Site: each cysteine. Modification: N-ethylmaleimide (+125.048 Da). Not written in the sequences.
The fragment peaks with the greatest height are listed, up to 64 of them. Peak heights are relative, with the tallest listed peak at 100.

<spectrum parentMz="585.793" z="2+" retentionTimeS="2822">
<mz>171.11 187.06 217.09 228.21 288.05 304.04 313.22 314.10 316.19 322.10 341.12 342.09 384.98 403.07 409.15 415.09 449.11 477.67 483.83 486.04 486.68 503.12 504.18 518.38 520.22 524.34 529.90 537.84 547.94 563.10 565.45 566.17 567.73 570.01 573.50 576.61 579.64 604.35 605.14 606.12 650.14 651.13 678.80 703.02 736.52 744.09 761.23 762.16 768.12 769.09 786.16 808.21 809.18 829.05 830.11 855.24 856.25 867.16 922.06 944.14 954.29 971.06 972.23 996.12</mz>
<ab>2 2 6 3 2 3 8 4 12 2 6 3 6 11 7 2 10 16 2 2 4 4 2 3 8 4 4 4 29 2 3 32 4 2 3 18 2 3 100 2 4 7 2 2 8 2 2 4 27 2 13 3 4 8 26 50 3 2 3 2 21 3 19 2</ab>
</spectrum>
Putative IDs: {"TDVSYPVSFR": "firm"}
Mods: none; Monoisotopic mass: 1169.5717 Da; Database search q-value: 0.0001; Observed mass: 1169.571 Da; Order not fixed by the main ion series: T1-D2, P6-V7, F9-R10
Peak identities:
  217.09 b_2
  288.05 a_3
  304.04 y_2-H2O
  316.19 b_3
  322.10 y_2
  384.98 b_4-H2O
  403.07 b_4
  409.15 y_3
  477.67 y_8++
  547.94 b_5-H2O
  566.17 b_5
  576.61 precursor-H2O++
  605.14 y_5
  606.12 y_5 13C
  762.16 b_7
  768.12 y_6
  769.09 y_6 13C
  855.24 y_7
  856.25 y_7 13C
  954.29 y_8

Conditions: The peptides come from proteins digested with trypsin. Data were collected with CID fragmentation on Orbitrap Fusion Lumos. MS2 resolution: low (0.5 m/z tolerance).